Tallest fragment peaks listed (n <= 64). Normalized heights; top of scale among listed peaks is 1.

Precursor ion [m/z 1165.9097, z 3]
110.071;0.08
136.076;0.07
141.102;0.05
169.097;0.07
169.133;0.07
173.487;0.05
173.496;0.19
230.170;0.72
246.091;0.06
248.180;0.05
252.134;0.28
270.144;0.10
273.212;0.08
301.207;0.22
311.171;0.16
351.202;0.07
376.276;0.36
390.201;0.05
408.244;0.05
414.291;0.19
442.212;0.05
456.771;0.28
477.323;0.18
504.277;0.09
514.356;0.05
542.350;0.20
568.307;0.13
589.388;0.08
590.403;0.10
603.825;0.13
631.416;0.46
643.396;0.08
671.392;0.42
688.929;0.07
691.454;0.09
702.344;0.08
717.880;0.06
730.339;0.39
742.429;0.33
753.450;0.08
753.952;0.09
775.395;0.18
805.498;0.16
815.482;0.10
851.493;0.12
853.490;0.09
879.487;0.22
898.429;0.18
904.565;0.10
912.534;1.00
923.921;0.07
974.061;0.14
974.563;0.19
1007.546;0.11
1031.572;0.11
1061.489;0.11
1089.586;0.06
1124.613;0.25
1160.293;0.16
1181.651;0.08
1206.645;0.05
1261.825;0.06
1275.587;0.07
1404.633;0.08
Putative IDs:
  [TMT6plex]-C[Carbamidomethyl]GPGEPAYVDEPVNMSAPATVPDPPENVK[TMT6plex] [fairly high]
Molecular formula: C147[13C]8H241N35[15N]2O50S2
Calculated mass: 3494.7104 Da
Precursor mass error: -0.9 ppm
Bond coverage: 11 of 28
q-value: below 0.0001
Residues whose order the peaks leave open: G2-E5, P6-A7, V9-D10, P12-V21, P22-D23, P25-E26, N27-V28
Peaks accounted for: 912.53: y(6); 230.17: whole tag; 730.34: b(5); 376.28: y(1); 456.77: y(6)^2+; 252.13: int. PAT-H2O; 1124.61: y(8); 898.43: b(7); 311.17: int. PVN; 1061.49: b(8); 815.48: y(5); 270.14: int. PAT; 1404.63: b(11); 702.34: a(5); 589.39: y(3); 136.08: Y immonium; 1275.59: b(10); 351.20: y(4)-NH3^2+; 408.24: y(5)^2+; 1206.65: y(9)-NH3; 442.21: int. PVNM; 390.20: b(1)
Probably co-isolated: [TMT6plex]-ALQEAHQQALDDLQAEEDK[TMT6plex]VNTLTK[TMT6plex]/3 at m/z 1165.97, with 414.29: b(2); 477.32: y(2); 542.35: b(3); 590.40: y(3); 671.39: b(4); 691.45: y(4); 742.43: b(5); 805.50: y(5); 879.49: b(6); 904.57: y(6); 1007.55: b(7); 1261.83: y(7)

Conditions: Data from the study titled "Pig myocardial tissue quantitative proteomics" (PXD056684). The sample derives from Sus scrofa domesticus. The study asks how low cumulative doses of doxorubicin affect the myocardium of pigs with pre-existing left ventricular pressure overload from aortic banding. Sixteen pigs were split into control, doxorubicin, banding and banding plus doxorubicin groups, and the heart tissue was analysed by TMT10plex quantitative proteomics, with groups mixed within each multiplex run. Sample conditions: strain: Large White; material: myocardial tissue. Peptides were produced with trypsin as the protease. Tandem mass spectra were obtained on Orbitrap Fusion by means of HCD fragmentation.